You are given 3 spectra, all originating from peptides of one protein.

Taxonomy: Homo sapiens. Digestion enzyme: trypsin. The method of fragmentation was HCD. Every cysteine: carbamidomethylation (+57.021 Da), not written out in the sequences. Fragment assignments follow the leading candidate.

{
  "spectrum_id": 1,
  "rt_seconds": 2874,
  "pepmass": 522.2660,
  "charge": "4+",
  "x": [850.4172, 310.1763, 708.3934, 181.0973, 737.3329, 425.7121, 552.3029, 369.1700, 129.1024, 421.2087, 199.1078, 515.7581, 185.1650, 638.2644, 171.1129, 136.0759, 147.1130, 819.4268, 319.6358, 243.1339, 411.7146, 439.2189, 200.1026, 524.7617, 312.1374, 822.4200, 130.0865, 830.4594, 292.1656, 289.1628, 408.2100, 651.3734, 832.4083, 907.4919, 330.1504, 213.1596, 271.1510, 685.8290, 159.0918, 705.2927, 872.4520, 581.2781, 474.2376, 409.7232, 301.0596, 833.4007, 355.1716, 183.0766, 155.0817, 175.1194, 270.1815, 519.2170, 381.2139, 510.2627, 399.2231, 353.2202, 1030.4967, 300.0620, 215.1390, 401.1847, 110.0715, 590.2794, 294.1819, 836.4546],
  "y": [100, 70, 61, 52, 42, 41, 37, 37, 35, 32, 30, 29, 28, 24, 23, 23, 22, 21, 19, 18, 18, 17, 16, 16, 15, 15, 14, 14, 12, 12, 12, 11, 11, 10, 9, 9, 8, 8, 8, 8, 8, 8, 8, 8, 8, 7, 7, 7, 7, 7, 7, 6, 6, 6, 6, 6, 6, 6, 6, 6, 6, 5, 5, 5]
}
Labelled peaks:
- 147.11: y1 +K
- 310.18: y2 +Y
- 439.22: y3 +E
- 552.30: y4 +I
- 651.37: y5 +V
- 708.39: y6 +G
- 836.45: y7 +Q
- 907.49: y8 +A
- 271.15: b2 +NR
- 408.21: b3 +H
- 638.26: b5 +N(+0.98)D
- 319.64: b5 2+
- 737.33: b6 +V
- 369.17: b6 2+
- 850.42: b7 +I
- 425.71: b7 2+
- 474.24: b8 2+ +P
- 524.76: b9 2+ +T
- 590.28: b10 2+ +M
- 129.10: y1-H2O
- 130.09: y1-NH3
- 292.17: y2-H2O
- 421.21: y3-H2O
- 819.43: y7-NH3
- 409.72: y7-H2O 2+
- 832.41: b7-H2O
- 515.76: b9-H2O 2+
- 581.28: b10-H2O 2+
- 822.42: a7
- 171.11: int(PT-CO)
- 181.10: int(PT-H2O)
- 185.17: int(VI-CO)
- 199.11: int(PT)
- 200.10: int(AQ)
- 213.16: int(VI)
- 215.14: int(IE-CO)
- 243.13: int(IE)
- 270.18: int(GVI)
- 312.14: int(PTM-H2O)
- 330.15: int(PTM)
- 399.22: int(GVIE)
- 401.18: int(PTMA)
- 110.07: imm H
- 136.08: imm Y
Likeliest peptide: NRHN(+0.98)DVIPTMAQGVIEYK
Match confidence: fairly high

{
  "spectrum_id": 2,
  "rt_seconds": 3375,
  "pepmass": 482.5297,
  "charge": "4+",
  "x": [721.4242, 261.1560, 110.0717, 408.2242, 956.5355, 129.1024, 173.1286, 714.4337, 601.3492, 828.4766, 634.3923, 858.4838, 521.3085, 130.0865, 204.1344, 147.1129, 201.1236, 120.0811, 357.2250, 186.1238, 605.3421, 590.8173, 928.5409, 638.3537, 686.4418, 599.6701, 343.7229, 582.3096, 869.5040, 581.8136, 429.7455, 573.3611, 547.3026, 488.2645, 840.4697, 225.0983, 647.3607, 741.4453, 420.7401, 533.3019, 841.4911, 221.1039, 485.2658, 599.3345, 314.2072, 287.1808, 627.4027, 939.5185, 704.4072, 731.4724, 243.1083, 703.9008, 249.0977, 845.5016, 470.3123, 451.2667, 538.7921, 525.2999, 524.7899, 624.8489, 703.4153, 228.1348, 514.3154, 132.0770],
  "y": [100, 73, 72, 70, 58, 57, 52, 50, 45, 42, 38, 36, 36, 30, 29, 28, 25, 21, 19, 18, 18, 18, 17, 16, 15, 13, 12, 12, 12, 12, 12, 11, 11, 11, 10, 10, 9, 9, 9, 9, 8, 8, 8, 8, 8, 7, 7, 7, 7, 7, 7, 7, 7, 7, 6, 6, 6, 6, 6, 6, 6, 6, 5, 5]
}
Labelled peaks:
- 147.11: y1 +K
- 204.13: y2 +G
- 261.16: y3 +G
- 408.22: y4 +F
- 521.31: y5 +L
- 634.39: y6 +L
- 721.42: y7 +S
- 858.48: y8 +H
- 429.75: y8 2+
- 605.34: y16 3+
- 201.12: b2 +IS
- 314.21: b3 +I
- 470.31: b4 +R
- 601.35: b5 +M
- 714.43: b6 +L
- 647.36: b11 2+
- 703.90: b12 2+ +L
- 129.10: y1-H2O
- 130.09: y1-NH3
- 186.12: y2-H2O
- 703.42: y7-H2O
- 840.47: y8-H2O
- 420.74: y8-H2O 2+
- 485.27: y9-NH3 2+
- 638.35: b11-H2O 2+
- 173.13: a2
- 686.44: a6
- 225.10: int(HS)
- 228.13: int(LN)
- 243.11: int(NQ)
- 357.23: int(SIR)
- 451.27: int(HSLL)
- 488.26: int(SIRM)
- 514.32: int(IRML)
- 110.07: imm H
- 120.08: imm F
- 704.41: b12 2+ isotope
Likeliest peptide: ISIRMLLNQHSLLFGGK
Match confidence: high

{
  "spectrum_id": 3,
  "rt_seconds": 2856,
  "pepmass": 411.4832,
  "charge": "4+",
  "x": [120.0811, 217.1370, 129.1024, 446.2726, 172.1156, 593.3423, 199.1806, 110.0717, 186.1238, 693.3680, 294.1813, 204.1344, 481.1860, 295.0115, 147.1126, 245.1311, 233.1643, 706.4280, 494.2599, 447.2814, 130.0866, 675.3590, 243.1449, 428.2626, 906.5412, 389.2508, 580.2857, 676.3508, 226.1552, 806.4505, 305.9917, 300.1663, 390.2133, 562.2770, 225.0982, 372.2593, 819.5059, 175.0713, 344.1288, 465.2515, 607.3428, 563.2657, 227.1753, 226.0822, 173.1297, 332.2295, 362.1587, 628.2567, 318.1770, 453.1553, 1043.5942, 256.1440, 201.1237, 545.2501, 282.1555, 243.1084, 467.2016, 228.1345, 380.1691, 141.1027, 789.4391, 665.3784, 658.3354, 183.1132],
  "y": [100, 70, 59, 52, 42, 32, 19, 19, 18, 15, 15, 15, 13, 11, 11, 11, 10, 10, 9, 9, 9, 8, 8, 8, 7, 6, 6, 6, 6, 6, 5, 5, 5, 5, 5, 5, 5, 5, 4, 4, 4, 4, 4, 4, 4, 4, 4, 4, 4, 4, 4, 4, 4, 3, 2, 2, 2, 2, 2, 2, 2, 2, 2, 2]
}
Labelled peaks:
- 147.11: y1 +K
- 204.13: y2 +G
- 332.23: y3 +K
- 389.25: y4 +G
- 446.27: y5 +G
- 593.34: y6 +F
- 706.43: y7 +L
- 819.51: y8 +L
- 906.54: y9 +S
- 1043.59: y10 +H
- 245.13: b2 +ML
- 129.10: y1-H2O
- 130.09: y1-NH3
- 186.12: y2-H2O
- 217.14: a2
- 173.13: int(SL-CO)
- 183.11: int(SL-H2O)
- 199.18: int(LL-CO)
- 201.12: int(SL)
- 225.10: int(HS)
- 227.18: int(LL)
- 228.13: int(LN)
- 243.11: int(NQ)
- 243.14: int(GGK)
- 300.17: int(GGKG)
- 380.17: int(NQH)
- 390.21: int(FGGK)
- 467.20: int(NQHS)
- 110.07: imm H
- 120.08: imm F
Likeliest peptide: MLLNQHSLLFGGKGK
Match confidence: high

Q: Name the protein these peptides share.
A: [Pyruvate dehydrogenase (acetyl-transferring)] kinase isozyme 1, mitochondrial (PDK1, Q15118).

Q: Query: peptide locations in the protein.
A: NRHNDVIPTMAQGVIEYK (147-164), ISIRMLLNQHSLLFGGK (189-205), MLLNQHSLLFGGKGK (193-207).

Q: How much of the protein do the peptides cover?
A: Residue count: 37 covered of 436 total (8%).